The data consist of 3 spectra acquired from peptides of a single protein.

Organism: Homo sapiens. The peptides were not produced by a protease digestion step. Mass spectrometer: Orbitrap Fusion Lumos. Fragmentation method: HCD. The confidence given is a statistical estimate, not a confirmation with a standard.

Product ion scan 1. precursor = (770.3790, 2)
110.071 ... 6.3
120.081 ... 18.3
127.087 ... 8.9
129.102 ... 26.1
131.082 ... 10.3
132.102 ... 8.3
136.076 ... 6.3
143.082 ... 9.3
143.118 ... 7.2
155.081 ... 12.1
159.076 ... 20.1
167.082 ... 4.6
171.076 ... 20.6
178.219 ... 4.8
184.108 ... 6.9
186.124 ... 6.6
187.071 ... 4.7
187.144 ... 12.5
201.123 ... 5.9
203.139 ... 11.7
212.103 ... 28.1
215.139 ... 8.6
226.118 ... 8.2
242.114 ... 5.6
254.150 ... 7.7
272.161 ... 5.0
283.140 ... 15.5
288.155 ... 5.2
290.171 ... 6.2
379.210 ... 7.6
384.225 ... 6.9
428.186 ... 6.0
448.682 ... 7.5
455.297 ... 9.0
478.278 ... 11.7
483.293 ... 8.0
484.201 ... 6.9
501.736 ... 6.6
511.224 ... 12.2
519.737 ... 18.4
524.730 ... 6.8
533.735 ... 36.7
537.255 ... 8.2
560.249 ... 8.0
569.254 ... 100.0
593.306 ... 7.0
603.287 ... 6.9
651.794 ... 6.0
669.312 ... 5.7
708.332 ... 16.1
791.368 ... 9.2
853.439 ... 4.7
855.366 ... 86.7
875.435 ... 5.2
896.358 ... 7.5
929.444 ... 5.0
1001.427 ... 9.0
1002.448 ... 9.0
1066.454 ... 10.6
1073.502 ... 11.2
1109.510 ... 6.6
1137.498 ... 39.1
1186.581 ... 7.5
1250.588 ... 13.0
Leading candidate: AVAHVDDM(ox)PNALSAL
Match probability: 0.99
Fragment matches:
132.102  y1
203.139  y2
290.171  y3
379.210  b4
478.278  b5
593.306  b6
708.332  b7
855.366  b8
428.186  b8 2+
1066.454  b10
533.735  b10 2+
1137.498  b11
569.254  b11 2+
1250.588  b12
669.312  b13 2+
272.161  y3-H2O
929.444  y9-H2O
791.368  b8-CH4SO
524.730  b10-H2O 2+
1073.502  b11-CH4SO
560.249  b11-H2O 2+
1186.581  b12-CH4SO
143.118  a2
1109.510  a11
131.082  int SA-CO
159.076  int SA
184.108  int PN-CO
201.123  int LS
212.103  int PN
283.140  int PNA
110.071  imm H

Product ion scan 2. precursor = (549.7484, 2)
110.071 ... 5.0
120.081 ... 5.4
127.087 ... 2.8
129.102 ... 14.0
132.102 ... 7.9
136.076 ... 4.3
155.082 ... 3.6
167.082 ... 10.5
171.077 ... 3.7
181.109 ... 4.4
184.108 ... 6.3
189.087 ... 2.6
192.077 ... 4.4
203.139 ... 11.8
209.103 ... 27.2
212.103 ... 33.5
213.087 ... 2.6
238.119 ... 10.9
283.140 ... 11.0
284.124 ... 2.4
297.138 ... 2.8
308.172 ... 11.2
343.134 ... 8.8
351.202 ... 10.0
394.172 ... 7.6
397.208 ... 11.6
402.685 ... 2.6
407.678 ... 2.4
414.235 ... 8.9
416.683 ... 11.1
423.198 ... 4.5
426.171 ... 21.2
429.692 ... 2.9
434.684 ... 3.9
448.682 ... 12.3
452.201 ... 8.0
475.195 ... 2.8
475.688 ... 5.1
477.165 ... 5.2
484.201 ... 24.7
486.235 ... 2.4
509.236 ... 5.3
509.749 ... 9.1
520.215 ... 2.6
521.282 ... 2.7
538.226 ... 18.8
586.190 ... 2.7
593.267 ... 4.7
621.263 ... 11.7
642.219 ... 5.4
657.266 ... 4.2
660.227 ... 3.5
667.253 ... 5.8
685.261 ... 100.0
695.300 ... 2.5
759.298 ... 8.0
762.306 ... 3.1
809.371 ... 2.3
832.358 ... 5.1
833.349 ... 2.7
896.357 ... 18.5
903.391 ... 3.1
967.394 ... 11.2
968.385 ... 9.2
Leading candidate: AHVDDM(ox)PNAL
Match probability: 0.99
Fragment matches:
132.102  y1
203.139  y2
414.235  y4
209.103  b2
308.172  b3
423.198  b4
538.226  b5
685.261  b6
343.134  b6 2+
896.357  b8
448.682  b8 2+
967.394  b9
484.201  b9 2+
397.208  y4-NH3
520.215  b5-H2O
621.263  b6-CH4SO
667.253  b6-H2O
832.358  b8-CH4SO
903.391  b9-CH4SO
475.195  b9-H2O 2+
475.688  b9-NH3 2+
181.109  a2
657.266  a6
184.108  int PN-CO
212.103  int PN
283.140  int PNA
477.165  int VDDM(ox)
110.071  imm H

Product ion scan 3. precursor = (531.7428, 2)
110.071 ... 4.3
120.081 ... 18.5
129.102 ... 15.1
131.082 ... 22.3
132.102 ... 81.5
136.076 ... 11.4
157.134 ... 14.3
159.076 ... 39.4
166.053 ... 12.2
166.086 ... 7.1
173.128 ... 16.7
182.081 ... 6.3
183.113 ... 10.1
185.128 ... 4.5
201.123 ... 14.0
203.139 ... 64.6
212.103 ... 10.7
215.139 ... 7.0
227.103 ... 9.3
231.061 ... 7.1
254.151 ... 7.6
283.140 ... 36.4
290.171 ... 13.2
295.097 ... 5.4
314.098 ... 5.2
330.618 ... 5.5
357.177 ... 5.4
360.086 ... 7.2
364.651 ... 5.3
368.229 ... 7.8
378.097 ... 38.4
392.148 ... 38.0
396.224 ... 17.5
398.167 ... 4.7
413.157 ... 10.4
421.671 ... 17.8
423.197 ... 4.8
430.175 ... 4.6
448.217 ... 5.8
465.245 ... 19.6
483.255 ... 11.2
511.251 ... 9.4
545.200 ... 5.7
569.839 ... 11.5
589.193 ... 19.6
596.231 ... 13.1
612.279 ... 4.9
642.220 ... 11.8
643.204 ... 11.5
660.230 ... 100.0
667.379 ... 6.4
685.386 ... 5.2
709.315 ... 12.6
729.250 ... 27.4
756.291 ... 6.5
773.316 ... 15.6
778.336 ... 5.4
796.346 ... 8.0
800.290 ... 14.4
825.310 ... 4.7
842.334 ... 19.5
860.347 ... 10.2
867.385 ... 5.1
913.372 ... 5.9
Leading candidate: DDM(ox)PNALSAL
Match probability: 0.99
Fragment matches:
132.102  y1
203.139  y2
290.171  y3
685.386  y7
231.061  b2
378.097  b3
589.193  b5
660.230  b6
773.316  b7
860.347  b8
185.128  y2-H2O
667.379  y7-H2O
314.098  b3-CH4SO
360.086  b3-H2O
596.231  b6-CH4SO
642.220  b6-H2O
643.204  b6-NH3
709.315  b7-CH4SO
756.291  b7-NH3
796.346  b8-CH4SO
842.334  b8-H2O
867.385  b9-CH4SO
913.372  b9-H2O
131.082  int SA-CO
159.076  int SA
173.128  int LS-CO
183.113  int LS-H2O
201.123  int LS
212.103  int PN
283.140  int PNA
396.224  int PNAL
430.175  int M(ox)PNA
483.255  int PNALS

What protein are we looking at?
Hemoglobin subunit alpha (HBA1, P69905).

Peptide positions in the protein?
AVAHVDDMPNALSAL (70-84), AHVDDMPNAL (72-81), DDMPNALSAL (75-84).

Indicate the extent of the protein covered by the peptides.
covered=15; length=142 residues; coverage=11%